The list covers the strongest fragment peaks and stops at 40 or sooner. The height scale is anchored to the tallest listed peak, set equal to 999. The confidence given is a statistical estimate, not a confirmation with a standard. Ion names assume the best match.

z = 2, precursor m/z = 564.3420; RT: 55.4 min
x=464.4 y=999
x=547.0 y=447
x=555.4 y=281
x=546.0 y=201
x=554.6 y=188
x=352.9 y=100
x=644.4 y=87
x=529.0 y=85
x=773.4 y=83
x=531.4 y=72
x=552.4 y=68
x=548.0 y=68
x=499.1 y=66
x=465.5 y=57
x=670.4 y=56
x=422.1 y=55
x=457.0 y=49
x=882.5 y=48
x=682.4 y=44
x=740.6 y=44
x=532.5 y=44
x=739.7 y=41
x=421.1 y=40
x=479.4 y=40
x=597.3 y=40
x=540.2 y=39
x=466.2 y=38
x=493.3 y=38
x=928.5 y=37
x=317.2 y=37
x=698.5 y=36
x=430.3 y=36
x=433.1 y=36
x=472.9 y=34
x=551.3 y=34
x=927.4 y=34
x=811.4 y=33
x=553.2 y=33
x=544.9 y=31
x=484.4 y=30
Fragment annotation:
y3	317.2
y4	430.3
b5-H2O	466.2
y9²⁺	479.4
b5	484.4
y5	531.4
precursor-H2O²⁺	555.4
b6	597.3
y6	644.4
a7	670.4
b7	698.5
y7	773.4
b8	811.4
b9	882.5
Best hit: VAALELTLAAR, probability 99%
Chemical formula: C50H90N14O15
Mass error: -1.4 ppm
Share of listed intensity explained: 24%
Bond coverage: 7 of 10
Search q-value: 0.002
Precursor neutral mass: 1126.669 Da
Stretches of unproven order: V1-A2, A3-L4, A10-R11

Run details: Proteins were subjected to digestion with trypsin. Dissociation method: CID. Fragments were measured at unit resolution, so match them within 0.5 m/z.